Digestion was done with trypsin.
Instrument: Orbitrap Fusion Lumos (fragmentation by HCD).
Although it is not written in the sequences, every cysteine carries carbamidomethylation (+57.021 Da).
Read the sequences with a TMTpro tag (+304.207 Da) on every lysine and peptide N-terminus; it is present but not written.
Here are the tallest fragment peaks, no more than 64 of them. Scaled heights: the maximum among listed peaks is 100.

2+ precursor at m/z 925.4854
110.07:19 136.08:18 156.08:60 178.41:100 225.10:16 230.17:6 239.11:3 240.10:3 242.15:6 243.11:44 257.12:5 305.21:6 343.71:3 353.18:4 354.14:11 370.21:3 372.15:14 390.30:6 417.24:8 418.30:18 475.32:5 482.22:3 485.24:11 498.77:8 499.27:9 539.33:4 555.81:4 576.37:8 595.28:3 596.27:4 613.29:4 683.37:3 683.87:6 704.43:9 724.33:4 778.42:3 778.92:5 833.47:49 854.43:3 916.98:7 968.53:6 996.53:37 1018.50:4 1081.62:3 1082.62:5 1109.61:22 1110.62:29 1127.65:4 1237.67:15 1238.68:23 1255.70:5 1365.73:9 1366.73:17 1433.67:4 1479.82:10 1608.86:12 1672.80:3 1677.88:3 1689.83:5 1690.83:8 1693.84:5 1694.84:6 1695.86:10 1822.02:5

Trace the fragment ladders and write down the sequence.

The precursor appears at m/z 925.4854 with charge 2+; its neutral mass is 1848.956 Da.

y series, C-terminal residue first, counted from water plus a proton (19.018):
y1 156.08: +137.06 = H
y2 243.11: +87.03 = S
y3 372.15: +129.04 = E
y4 485.24: +113.09 = L/I
y5 613.29: +128.05 = Q
y7 854.43: +241.14 = a mass that would fit L/I + Q
Difference between MH+ and the last y ion: 995.53 = unidentified residues

Series: b; read from: N-terminus; start: a proton (1.007):
b1 418.30: +417.29 = L/I with the terminal +304.21
b2 475.32: +57.02 = G
b3 576.37: +101.05 = T
b4 704.43: +128.06 = Q
b5 833.47: +129.04 = E
b6 996.53: +163.06 = Y
b7 1109.61: +113.08 = L/I
b8 1237.67: +128.06 = Q
b9 1365.73: +128.06 = Q

LGTQEYLQQLESH is the matched peptide, and its calculated mass is 1848.954 Da. The steps do not tell L from I, so the letters chosen there are not shown by the ladders.

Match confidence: confident
Matched peaks:
110.07	H immonium
136.08	Y immonium
156.08	y1
225.10	y2-H2O
242.15	int. LQ
243.11	y2
257.12	int. QQ
305.21	whole tag
354.14	y3-H2O
370.21	int. LQQ
372.15	y3
390.30	a1
418.30	b1
475.32	b2
485.24	y4
576.37	b3
595.28	y5-H2O
596.27	y5-NH3
613.29	y5
704.43	b4
724.33	y6-NH3
833.47	b5
854.43	y7
968.53	a6
996.53	b6
1081.62	a7
1109.61	b7
1110.62	b7 iso1
1237.67	b8
1238.68	b8 iso1
1365.73	b9